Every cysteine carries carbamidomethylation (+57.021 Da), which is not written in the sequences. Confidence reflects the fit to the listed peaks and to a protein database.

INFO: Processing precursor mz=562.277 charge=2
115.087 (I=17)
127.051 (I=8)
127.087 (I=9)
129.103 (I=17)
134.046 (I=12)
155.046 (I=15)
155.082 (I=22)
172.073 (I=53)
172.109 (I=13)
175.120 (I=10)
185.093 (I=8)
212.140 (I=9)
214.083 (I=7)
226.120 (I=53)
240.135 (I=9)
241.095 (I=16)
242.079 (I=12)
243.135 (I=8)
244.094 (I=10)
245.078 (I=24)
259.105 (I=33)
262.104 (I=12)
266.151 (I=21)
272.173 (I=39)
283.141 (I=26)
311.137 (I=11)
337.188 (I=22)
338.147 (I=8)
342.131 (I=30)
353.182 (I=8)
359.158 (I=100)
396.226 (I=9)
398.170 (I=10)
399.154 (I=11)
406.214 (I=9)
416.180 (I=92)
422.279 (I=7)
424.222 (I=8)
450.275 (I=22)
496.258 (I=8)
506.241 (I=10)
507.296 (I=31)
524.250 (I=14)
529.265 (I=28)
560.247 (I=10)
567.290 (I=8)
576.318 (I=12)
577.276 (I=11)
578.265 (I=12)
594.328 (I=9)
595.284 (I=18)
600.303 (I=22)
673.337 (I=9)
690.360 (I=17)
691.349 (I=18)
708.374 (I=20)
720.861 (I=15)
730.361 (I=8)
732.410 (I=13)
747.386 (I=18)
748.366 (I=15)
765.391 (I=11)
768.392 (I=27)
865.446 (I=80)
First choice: GNSPPAALGPQD
Match confidence: 99%
Mods: none; Formula: C47H74N14O18; Calculated monoisotopic mass: 1122.5306 Da; Matched intensity: 81%; Bond coverage: 9 of 11; Source protein: E3 ubiquitin-protein ligase CBL-C (CBLC, Q9ULV8); Taxon: Homo sapiens; Residues whose order the peaks leave open: G1-N2, P5-A6
Peak annotations:
127.09 → int. GP-CO
134.05 → y1
155.05 → b2-NH3
155.08 → int. GP
172.07 → b2
185.09 → int. SP
226.12 → int. PQ
240.14 → int. PAA
241.10 → b3-H2O
242.08 → b3-NH3
244.09 → y2-H2O
245.08 → y2-NH3
259.11 → b3
262.10 → y2
266.15 → int. PPA
283.14 → int. GPQ
337.19 → int. PPAA
338.15 → b4-H2O
342.13 → y3-NH3
353.18 → int. SPPA
359.16 → y3
396.23 → int. LGPQ
398.17 → y4-H2O
399.15 → y4-NH3
416.18 → y4
450.28 → int. PPAAL
496.26 → a6
506.24 → b6-H2O
507.30 → int. PPAALG
524.25 → b6
529.27 → y5
567.29 → a7
577.28 → b7-H2O
578.27 → b7-NH3
595.28 → b7
600.30 → y6
690.36 → b8-H2O
691.35 → b8-NH3
708.37 → b8
747.39 → b9-H2O
748.37 → b9-NH3
765.39 → b9
768.39 → y8
865.45 → y9

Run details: Derived from Homo sapiens. The fragmentation method was HCD.